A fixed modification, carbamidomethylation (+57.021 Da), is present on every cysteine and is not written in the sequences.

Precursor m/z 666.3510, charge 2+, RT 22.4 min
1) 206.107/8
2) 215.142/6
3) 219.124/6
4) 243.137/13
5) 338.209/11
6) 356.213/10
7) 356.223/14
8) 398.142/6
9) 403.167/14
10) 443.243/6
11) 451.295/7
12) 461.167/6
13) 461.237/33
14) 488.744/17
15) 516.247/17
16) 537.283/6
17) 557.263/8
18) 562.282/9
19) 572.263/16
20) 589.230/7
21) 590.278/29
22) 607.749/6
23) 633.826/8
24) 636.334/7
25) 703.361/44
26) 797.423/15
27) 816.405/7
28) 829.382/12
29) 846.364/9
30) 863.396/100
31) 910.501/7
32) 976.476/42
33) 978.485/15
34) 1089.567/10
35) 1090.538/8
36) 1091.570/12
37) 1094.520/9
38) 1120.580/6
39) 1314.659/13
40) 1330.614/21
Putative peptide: EIILCIEGEQK [high, 99%]
Chemical formula: C57H98N14O20S
Mass error: +5.4 ppm
Matched intensity: 64%
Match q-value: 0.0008
Protein: Uncharacterized protein (PBANKA_1034500, A0A509ANQ5)
Position in protein: 99-109
Measured neutral mass: 1330.687 Da
Peak labels: 215.142 is a2, 243.137 is b2, 338.209 is b3-H2O, 356.223 is b3, 403.167 is CIE internal, 451.295 is b4-H2O, 461.237 is y4, 488.744 is y8²⁺, 516.247 is LCIE internal, 572.263 is y5-H2O, 590.278 is y5, 703.361 is y6, 846.364 is y7-NH3, 863.396 is y7, 976.476 is y8, 1089.567 is y9

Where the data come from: Digestion was done with trypsin. Instrument of acquisition: timsTOF Pro.